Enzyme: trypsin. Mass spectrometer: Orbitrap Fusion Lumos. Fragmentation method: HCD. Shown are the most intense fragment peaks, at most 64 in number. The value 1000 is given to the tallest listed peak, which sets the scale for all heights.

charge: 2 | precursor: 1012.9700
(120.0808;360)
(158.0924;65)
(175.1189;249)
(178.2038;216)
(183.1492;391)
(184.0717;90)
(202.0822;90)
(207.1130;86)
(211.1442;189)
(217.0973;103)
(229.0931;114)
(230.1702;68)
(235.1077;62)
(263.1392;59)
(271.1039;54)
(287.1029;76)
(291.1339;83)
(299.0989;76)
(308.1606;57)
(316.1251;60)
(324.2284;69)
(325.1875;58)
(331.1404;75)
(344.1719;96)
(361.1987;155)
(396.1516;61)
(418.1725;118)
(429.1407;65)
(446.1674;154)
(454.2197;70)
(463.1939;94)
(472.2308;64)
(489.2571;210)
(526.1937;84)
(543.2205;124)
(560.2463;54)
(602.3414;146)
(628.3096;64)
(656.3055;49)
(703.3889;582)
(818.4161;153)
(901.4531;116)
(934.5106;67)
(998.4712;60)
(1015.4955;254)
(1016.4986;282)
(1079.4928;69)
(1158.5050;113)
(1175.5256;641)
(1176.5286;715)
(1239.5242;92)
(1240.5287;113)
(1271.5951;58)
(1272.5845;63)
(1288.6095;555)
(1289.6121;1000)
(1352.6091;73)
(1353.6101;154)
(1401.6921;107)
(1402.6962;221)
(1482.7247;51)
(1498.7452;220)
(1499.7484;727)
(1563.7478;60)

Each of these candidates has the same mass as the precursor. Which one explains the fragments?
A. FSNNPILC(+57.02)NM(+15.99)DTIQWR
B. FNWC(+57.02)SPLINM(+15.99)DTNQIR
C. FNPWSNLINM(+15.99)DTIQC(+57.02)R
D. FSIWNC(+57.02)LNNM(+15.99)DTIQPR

Option A. b and y ions matched in the spectrum: 12 for A, 1 for B, 1 for C and 2 for D.

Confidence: 99%
Explained peaks: 120.0808 imm F; 158.0924 y1-NH3; 175.1189 y1; 207.1130 a2; 217.0973 b2-H2O; 235.1077 b2; 316.1251 int. SNN; 324.2284 int. PIL; 325.1875 int. NPI; 331.1404 b3-H2O; 344.1719 y2-NH3; 361.1987 y2; 446.1674 b4-NH3; 463.1939 b4; 472.2308 y3-NH3; 489.2571 y3; 543.2205 b5-NH3; 560.2463 b5; 602.3414 y4; 656.3055 b6-NH3; 703.3889 y5; 818.4161 y6; 901.4531 y7-CH4SO; 1015.4955 y8-CH4SO; 1016.4986 y8-CH4SO M+1; 1079.4928 y8; 1175.5256 y9-CH4SO; 1176.5286 y9-CH4SO M+1; 1239.5242 y9; 1240.5287 y9 M+1; 1288.6095 y10-CH4SO; 1352.6091 y10; 1401.6921 y11-CH4SO; 1498.7452 y12-CH4SO